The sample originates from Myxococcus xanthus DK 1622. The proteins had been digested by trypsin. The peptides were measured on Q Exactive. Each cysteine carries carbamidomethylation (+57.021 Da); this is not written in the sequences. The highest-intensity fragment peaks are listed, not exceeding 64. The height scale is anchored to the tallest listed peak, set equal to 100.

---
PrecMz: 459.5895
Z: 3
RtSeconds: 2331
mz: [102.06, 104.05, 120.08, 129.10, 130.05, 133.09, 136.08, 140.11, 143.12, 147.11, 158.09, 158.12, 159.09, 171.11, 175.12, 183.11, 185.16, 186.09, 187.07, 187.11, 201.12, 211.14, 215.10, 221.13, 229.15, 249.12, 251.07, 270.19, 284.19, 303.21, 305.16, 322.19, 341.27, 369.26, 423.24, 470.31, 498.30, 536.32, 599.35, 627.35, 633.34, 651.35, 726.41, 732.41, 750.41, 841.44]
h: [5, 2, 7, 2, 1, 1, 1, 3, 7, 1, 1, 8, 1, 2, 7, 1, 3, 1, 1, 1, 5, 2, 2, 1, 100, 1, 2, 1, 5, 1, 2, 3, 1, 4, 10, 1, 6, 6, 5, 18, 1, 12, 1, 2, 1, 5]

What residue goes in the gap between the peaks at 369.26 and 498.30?
gap=129.04; residue=glutamate (E); residue mass=129.04

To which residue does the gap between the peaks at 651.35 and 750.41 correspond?
The gap is 99.06, which matches valine (V), residue mass 99.07.

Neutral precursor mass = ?
By the relation M = (m/z − 1.00728) × 3, M is 1375.747 Da.

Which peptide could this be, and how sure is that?
RLVEEVDLTFR
Confidence in the match: almost certain
Alternative assignments: nothing close

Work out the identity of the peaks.
102.06  immonium E
120.08  immonium F
158.09  y1-NH3
175.12  y1
270.19  b2
305.16  y2-NH3
322.19  y2
341.27  a3
369.26  b3
423.24  y3
470.31  a4
498.30  b4
536.32  y4
599.35  a5
627.35  b5
633.34  y5-H2O
651.35  y5
726.41  b6
732.41  y6-H2O
750.41  y6
841.44  b7

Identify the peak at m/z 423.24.
The ion y3 accounts for m/z 423.24: the last 3 residues (TFR), charge 1+.